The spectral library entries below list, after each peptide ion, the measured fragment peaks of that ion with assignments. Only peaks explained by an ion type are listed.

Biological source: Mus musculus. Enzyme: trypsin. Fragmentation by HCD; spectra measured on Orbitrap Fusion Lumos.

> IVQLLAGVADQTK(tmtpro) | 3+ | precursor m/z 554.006
101.071 (106) <immonium Q>
157.097 (47) <int GV>
185.165 (201) <a2+>
187.072 (74) <int AD>
213.160 (102) <b2+>
214.155 (58) <int QL-CO>
227.176 (38) <int LL>
228.135 (154) <int VQ>
242.150 (115) <int QL>
244.093 (64) <int DQ>
276.688 (33) <y2++>
299.171 (35) <int AGVA>
305.215 (76) <cleaved tag>
313.224 (46) <a3+>
331.712 (83) <y3-H2O++>
341.219 (338) <b3+>
355.234 (96) <int QLL>
389.227 (36) <y4-H2O++>
414.199 (33) <int VADQ>
424.743 (34) <y5-H2O++>
426.272 (36) <int QLLA>
426.309 (50) <a4+>
451.321 (999) <y1+>
454.303 (136) <b4+>
552.369 (494) <y2+>
567.388 (47) <b5+>
662.416 (53) <y3-H2O+>
663.401 (164) <y3-NH3+>
695.447 (91) <b7+>
777.443 (59) <y4-H2O+>
795.454 (88) <y4+>
848.481 (67) <y5-H2O+>
866.492 (78) <y5+>
Est. probability: 99%